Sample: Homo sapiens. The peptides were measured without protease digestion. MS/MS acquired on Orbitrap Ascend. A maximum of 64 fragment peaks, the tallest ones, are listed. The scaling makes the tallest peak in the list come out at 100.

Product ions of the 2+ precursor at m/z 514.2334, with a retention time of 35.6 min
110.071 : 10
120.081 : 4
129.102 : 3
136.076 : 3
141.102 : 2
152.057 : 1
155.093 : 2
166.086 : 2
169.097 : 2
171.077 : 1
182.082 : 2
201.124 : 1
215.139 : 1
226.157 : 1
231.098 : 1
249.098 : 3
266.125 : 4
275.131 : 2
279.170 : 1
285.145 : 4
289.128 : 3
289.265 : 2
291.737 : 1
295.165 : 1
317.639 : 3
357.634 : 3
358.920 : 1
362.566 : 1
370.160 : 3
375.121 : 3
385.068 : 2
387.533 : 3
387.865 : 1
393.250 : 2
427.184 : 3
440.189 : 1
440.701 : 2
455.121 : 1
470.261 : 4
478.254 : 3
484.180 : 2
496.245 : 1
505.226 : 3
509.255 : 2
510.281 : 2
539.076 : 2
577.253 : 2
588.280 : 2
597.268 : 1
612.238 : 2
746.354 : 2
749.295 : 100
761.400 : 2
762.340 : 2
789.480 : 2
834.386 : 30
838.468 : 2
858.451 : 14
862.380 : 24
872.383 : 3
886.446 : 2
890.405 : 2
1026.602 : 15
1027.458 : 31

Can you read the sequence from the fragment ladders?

The precursor sits at m/z 514.2334 with charge 2+, so the neutral mass is 1026.452 Da.

From a start of water plus a proton (19.018), the y ions read from the C-terminal end:
y1 166.086: +147.068 = F
y2 279.170: +113.084 = L/I
y 588.280: +309.110 = a gap that this step does not resolve
y 762.340: +174.060 = a gap that may be A + C, or S + S (this step gives no order)
y 890.405: +128.065 = Q
Whole peptide (MH+) minus the last y ion: 137.05 = H

b series (read from the N-terminus; start 1.007, a proton):
b2 266.125: +265.118 = a gap that may be H + Q (this step gives no order)
b4 440.189: +174.064 = a gap that may be A + C, or S + S (this step gives no order)
b5 577.253: +137.064 = H
b7 749.295: +172.042 = a gap that may be D + G (this step gives no order)
b8 862.380: +113.085 = L/I
From the end of the b ladder to the whole peptide (MH+, less water): 147.07 = F

These steps get as far as HQ[174.064 Da]H[172.042 Da]LF, leaving the gaps open. L is written for L/I.

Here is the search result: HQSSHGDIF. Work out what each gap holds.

174.064 = SS (calculated 174.064)
172.042 = GD (calculated 172.048)
Calculated mass 1026.452 Da; observed 1026.452 Da.

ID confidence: 99%
Peaks accounted for:
110.071: Imm-H
120.081: Imm-F
166.086: y1
249.098: b2-NH3
266.125: b2
279.170: y2
289.128: b5++
317.639: b6++
440.189: b4
505.226: precursor-H2O++
577.253: b5
588.280: y5
749.295: b7
762.340: y7
834.386: a8
862.380: b8
872.383: y8-H2O
890.405: y8
1027.458: precursor